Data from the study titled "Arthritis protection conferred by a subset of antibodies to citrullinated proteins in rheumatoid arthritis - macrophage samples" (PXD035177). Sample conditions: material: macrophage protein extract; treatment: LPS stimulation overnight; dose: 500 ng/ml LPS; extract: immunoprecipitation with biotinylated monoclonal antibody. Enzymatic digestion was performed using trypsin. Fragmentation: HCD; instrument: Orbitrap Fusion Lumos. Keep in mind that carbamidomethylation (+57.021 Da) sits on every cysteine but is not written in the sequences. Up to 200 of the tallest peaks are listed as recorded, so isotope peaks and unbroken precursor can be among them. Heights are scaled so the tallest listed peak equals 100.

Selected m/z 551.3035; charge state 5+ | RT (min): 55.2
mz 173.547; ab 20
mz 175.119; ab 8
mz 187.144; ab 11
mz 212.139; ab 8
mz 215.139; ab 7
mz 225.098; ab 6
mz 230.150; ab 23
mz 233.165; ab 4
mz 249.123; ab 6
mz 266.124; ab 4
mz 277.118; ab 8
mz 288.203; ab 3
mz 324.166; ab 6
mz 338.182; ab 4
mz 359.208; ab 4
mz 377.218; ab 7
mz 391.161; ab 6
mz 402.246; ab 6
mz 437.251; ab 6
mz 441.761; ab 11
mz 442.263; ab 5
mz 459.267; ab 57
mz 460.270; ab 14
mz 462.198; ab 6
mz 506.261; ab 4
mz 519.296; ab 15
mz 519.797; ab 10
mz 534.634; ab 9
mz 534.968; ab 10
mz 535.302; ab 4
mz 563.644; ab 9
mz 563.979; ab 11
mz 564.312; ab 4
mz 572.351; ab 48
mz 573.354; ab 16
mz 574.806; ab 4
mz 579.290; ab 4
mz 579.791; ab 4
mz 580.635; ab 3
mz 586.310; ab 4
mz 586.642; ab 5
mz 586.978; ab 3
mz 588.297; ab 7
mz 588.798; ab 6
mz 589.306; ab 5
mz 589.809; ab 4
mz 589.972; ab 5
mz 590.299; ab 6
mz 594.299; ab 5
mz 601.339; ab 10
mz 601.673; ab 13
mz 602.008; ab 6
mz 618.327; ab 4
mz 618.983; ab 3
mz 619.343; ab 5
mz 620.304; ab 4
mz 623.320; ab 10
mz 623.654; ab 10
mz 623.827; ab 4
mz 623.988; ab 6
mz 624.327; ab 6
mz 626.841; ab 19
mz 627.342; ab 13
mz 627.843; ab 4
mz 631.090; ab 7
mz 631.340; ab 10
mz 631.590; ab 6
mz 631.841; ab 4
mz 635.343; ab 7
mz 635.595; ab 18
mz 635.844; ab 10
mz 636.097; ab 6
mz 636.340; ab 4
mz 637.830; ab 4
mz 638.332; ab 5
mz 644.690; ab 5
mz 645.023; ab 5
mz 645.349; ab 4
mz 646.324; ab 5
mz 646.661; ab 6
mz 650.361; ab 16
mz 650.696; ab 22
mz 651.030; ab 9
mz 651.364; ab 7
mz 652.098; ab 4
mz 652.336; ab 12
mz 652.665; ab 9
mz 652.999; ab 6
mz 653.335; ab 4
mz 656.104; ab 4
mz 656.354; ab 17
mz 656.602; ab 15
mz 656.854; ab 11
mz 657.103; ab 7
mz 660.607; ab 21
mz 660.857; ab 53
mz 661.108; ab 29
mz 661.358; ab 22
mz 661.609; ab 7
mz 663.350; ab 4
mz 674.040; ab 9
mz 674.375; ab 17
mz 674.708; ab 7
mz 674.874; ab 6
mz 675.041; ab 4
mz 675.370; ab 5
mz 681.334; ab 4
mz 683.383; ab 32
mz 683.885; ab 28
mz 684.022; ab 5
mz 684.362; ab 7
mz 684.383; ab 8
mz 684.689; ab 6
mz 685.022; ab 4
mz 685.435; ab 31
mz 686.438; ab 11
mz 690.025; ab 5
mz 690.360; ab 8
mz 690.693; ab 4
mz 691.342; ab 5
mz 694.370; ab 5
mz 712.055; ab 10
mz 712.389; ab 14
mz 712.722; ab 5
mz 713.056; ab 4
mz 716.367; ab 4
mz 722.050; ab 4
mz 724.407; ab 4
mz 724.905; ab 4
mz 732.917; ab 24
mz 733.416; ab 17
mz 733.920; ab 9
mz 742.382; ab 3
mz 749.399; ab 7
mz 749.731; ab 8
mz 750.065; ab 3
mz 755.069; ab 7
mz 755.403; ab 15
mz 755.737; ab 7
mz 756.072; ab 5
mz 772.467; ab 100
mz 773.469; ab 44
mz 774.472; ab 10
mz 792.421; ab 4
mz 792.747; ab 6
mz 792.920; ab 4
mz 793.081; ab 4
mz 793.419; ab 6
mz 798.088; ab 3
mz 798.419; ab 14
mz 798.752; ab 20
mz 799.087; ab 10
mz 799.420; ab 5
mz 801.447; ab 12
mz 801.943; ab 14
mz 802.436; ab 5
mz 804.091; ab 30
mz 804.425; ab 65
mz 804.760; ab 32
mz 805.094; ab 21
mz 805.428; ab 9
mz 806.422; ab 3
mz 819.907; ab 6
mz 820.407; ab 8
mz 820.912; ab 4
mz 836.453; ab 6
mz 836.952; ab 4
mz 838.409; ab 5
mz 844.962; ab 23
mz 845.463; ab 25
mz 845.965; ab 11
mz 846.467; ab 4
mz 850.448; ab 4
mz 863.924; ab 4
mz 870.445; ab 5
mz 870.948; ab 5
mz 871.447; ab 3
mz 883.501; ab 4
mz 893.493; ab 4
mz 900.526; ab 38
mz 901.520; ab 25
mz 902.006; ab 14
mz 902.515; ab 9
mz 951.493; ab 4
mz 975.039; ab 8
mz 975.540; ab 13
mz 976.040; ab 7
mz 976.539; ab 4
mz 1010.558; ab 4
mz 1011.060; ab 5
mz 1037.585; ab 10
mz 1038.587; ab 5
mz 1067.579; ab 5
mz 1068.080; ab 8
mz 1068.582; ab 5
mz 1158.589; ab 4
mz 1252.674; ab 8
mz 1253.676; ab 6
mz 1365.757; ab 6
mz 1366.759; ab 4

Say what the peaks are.
175.119 is y1+, 288.203 is y2+, 402.246 is y3+, 459.267 is y4+, 572.351 is y5+, 685.435 is y6+, 772.467 is y7+, 900.526 is y8+, 1037.585 is y9+, 519.296 is y9++, 1252.674 is y11+, 626.841 is y11++, 1365.757 is y12+, 683.383 is y12++, 732.917 is y13++, 801.447 is y14++, 534.634 is y14+++, 844.962 is y15++, 563.644 is y15+++, 601.339 is y16+++, 975.039 is y17++, 650.361 is y17+++, 1010.558 is y18++, 674.040 is y18+++, 1067.579 is y19++, 712.055 is y19+++, 755.069 is y20+++, 804.091 is y21+++, 215.139 is b2+, 619.343 is b5+, 804.425 is b7+, 951.493 is b8+, 694.370 is b12++, 618.327 is b16+++, 690.025 is b18+++, 883.501 is y8-NH3+, 441.761 is y8-H2O++, 574.806 is y10-NH3++, 674.375 is y12-H2O++, 724.407 is y13-NH3++, 836.453 is y15-NH3++, 716.367 is b6-NH3+, 187.144 is a2+, 212.139 is TK-H2O internal, 225.098 is SH internal, 230.150 is TK internal, 249.123 is FE-CO internal, 266.124 is QH internal, 277.118 is FE internal, 324.166 is SHV internal, 338.182 is LSH internal, 359.208 is TKF-H2O internal, 377.218 is TKF internal, 391.161 is FEN internal, 437.251 is LSHV internal, 442.263 is QSLL internal, 462.198 is FENA internal, 506.261 is TKFE internal, 460.270 is y4+ M+1, 519.797 is y9++ M+1, 534.968 is y14+++ M+1, 535.302 is y14+++ M+2, 563.979 is y15+++ M+1, 564.312 is y15+++ M+2, 573.354 is y5+ M+1, 601.673 is y16+++ M+1, 602.008 is y16+++ M+2, 627.342 is y11++ M+1, 627.843 is y11++ M+2, 650.696 is y17+++ M+1, 651.030 is y17+++ M+2, 651.364 is y17+++ M+3, 674.874 is y12-H2O++ M+1, 675.370 is y12-H2O++ M+2, 683.885 is y12++ M+1, 684.383 is y12++ M+2, 686.438 is y6+ M+1, 690.360 is b18+++ M+1, 690.693 is b18+++ M+2, 712.389 is y19+++ M+1, 712.722 is y19+++ M+2, 713.056 is y19+++ M+3, 724.905 is y13-NH3++ M+1, 733.416 is y13++ M+1, 733.920 is y13++ M+2, 755.403 is y20+++ M+1, 755.737 is y20+++ M+2, 756.072 is y20+++ M+3, 773.469 is y7+ M+1, 774.472 is y7+ M+2, 801.943 is y14++ M+1, 805.428 is b7+ M+1, 836.952 is y15-NH3++ M+1, 845.463 is y15++ M+1, 845.965 is y15++ M+2, 846.467 is y15++ M+3, 975.540 is y17++ M+1, 976.040 is y17++ M+2, 976.539 is y17++ M+3, 1011.060 is y18++ M+1, 1038.587 is y9+ M+1, 1068.080 is y19++ M+1, 1068.582 is y19++ M+2, 1253.676 is y11+ M+1, 1366.759 is y12+ M+1

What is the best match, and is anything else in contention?
ITKFENAFLSHVISQHQSLLGNIR 0.99